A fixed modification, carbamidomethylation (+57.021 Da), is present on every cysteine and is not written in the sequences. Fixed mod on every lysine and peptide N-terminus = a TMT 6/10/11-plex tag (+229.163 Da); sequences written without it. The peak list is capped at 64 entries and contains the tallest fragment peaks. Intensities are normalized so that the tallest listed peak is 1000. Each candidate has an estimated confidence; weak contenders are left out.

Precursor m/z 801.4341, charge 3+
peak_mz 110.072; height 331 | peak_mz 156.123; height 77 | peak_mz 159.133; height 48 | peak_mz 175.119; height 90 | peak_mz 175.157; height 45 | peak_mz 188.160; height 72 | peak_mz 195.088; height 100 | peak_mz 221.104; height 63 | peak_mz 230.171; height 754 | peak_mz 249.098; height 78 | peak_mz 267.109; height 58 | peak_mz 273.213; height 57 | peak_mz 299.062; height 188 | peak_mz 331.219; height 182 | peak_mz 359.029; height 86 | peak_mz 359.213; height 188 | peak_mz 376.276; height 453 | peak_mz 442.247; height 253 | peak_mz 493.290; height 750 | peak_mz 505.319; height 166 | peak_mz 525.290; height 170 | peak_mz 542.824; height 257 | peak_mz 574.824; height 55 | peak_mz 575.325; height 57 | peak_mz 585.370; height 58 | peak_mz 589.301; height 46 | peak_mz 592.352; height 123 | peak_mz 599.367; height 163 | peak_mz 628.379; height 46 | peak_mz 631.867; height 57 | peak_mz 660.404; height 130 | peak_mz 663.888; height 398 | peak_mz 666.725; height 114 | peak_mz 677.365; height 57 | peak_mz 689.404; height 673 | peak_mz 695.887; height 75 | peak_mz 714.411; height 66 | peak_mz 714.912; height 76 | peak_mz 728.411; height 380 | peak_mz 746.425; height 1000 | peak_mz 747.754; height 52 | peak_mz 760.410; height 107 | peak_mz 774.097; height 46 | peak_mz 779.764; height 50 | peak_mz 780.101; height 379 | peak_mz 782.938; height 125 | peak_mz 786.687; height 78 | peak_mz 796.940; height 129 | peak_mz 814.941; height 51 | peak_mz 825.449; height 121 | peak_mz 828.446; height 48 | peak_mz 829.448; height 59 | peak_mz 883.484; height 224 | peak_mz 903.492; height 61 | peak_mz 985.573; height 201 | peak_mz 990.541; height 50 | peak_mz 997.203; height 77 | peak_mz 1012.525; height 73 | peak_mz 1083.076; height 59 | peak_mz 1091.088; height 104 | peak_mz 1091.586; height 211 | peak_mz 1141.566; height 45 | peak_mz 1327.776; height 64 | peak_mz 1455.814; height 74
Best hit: EM[Oxidation]AKDVIEEHGPSEK - 99%
Mods: oxidation on M2
Formula: C95[13C]12H175N22[15N]3O34S
Bond coverage: 11 of 14
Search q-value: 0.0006
Source protein: RNA-binding protein FXR1 (Fxr1, Q61584)
Location: 620-634
Observed mass: 2401.280 Da
Fragment assignments: imm(H) = 110.072, internal HG = 195.088, tag ion = 230.171, internal EH-H2O = 249.098, internal EH = 267.109, a1 = 331.219, b1 = 359.213, y1 = 376.276, y6++ = 442.247, y2 = 505.319, b5++ = 525.290, b6++ = 574.824, y3-NH3 = 575.325, y3 = 592.352, y10++ = 677.365, y4 = 689.404, b8++ = 695.887, y5-H2O = 728.411, y5 = 746.425, b9++ = 760.410, parent-CH4SO+++ = 780.101, y6 = 883.484, b5-CH4SO = 985.573, y7 = 1012.525, y8 = 1141.566, b9-CH4SO = 1455.814

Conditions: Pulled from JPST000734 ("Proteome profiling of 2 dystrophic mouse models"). The origin of the sample is Mus musculus. Sample conditions: strain: C57BL/6 background; material: tibialis anterior muscle; health: mixed: healthy and Duchenne muscular dystrophy models; time: 16 weeks of age; multiplexed genotypes: wild type, mdx, mdx52 (3 mice each); fraction: IEF fraction 53. Proteolysis: trypsin. Run on Q Exactive, fragmented with HCD.